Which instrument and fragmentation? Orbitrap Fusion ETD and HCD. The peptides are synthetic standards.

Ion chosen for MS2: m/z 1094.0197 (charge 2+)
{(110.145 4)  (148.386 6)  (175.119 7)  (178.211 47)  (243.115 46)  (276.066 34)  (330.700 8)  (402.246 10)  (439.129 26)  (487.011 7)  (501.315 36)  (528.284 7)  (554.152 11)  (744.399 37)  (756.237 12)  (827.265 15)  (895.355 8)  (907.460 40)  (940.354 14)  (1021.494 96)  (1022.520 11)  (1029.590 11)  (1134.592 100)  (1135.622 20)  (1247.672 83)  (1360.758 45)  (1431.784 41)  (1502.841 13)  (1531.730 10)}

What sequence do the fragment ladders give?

At charge 2+, a precursor m/z of 1094.0197 gives a neutral mass of 2186.025 Da.

For the y series, read from the C-terminus and start from water plus a proton (19.018):
y1 175.119: +156.101 = R
y3 402.246: +227.127 = a mass that would fit A + R, or L/I + N, or Q + V
y4 501.315: +99.069 = V
y? 744.399: +243.084 = a mass that would fit D + Q, or E + N, or G + W
y? 907.460: +163.061 = Y
y? 1021.494: +114.034 = N
y? 1134.592: +113.098 = L/I
y? 1247.672: +113.080 = L/I
y? 1360.758: +113.086 = L/I
y? 1431.784: +71.026 = A
y? 1502.841: +71.057 = A
Final y -> MH+: 684.19 = a stretch that the mass alone does not identify

Beginning at a proton (1.007), read the b ions from the N-terminus:
b2 276.066: +275.059 = a mass that would fit C(+57.02) + D
b3 439.129: +163.063 = Y
b4 554.152: +115.023 = D
b6 756.237: +202.085 = a mass that would fit A + M, or T + T
b7 827.265: +71.028 = A
b8 940.354: +113.089 = L/I

Given the precursor mass, the b ion at 554.152 and the y ion at 1502.841 break bonds that are 131.05 apart: M

Combined: <gap 275.059>YDMAALLLNY<gap 243.084>V<gap 227.127>R. These steps give only the mass of each gap. Leu and Ile weigh the same, so both are written L.

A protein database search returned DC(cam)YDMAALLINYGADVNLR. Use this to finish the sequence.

Gap 275.059 -> DC(cam) (275.058)
Gap 243.084 -> GAD (243.086)
Gap 227.127 -> NL (227.127)
Whole peptide: calculated 2186.014 Da, measured 2186.025.

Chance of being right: 0.99
Peaks accounted for: 175.12 y1, 276.07 b2, 402.25 y3, 439.13 b3, 501.32 y4, 554.15 b4, 744.40 y7, 756.24 b6, 827.27 b7, 907.46 y8, 940.35 b8, 1021.49 y9, 1134.59 y10, 1247.67 y11, 1360.76 y12, 1431.78 y13, 1502.84 y14